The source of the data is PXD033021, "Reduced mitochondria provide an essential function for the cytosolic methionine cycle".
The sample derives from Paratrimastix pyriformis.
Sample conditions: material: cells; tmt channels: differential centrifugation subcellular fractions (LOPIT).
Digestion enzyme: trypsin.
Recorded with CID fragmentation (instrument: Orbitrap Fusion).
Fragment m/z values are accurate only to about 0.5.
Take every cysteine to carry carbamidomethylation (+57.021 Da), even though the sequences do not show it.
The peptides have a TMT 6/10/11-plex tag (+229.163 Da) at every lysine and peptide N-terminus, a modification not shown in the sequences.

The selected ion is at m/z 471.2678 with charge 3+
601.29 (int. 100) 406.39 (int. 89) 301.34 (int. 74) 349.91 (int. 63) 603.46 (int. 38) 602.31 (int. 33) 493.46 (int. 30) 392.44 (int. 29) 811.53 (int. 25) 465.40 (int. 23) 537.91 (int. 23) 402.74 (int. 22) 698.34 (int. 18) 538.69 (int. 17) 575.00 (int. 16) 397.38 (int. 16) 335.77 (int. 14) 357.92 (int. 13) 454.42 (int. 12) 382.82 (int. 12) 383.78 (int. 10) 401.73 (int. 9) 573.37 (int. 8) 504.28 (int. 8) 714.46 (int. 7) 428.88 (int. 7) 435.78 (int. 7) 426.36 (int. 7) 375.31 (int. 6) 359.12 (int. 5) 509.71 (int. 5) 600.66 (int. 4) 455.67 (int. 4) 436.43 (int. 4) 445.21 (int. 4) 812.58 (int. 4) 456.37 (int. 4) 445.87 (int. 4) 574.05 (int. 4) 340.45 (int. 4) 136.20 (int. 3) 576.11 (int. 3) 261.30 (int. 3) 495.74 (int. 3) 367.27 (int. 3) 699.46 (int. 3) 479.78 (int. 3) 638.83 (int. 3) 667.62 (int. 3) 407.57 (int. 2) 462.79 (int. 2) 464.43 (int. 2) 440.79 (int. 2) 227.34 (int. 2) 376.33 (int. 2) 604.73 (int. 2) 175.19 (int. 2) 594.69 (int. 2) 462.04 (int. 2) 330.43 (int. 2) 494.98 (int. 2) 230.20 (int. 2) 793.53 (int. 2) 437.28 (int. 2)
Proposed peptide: HSPFLPESLR
Assignment confidence: secure, 99%
PTMs: only the fixed ones
Molecular formula: C62[13C]4H103N16[15N]O17
Calculated monoisotopic mass: 1410.7822 Da
Protein match: alpha-1,3-mannosyl-glycoprotein 2-beta-N-acetylglucosaminyltransferase (PAPYR_8739, A0ABQ8UE42)
Organism: Paratrimastix pyriformis
Observed mass: 1410.782 Da
Assigned peaks: y1 (175.19), y3 (375.31), y4 (504.28), y5 (601.29), y5(2+) (301.34), y6 (714.46), y6(2+) (357.92), y8(2+) (479.78), b1 (367.27), b2 (454.42), b4 (698.34), b4(2+) (349.91), b5 (811.53), b5(2+) (406.39), b5-H2O(2+) (397.38), a2 (426.36), p-H2O(3+) (465.40), y3 iso1 (376.33), y5 iso1 (602.31), b4 iso1 (699.46), b5 iso1 (812.58)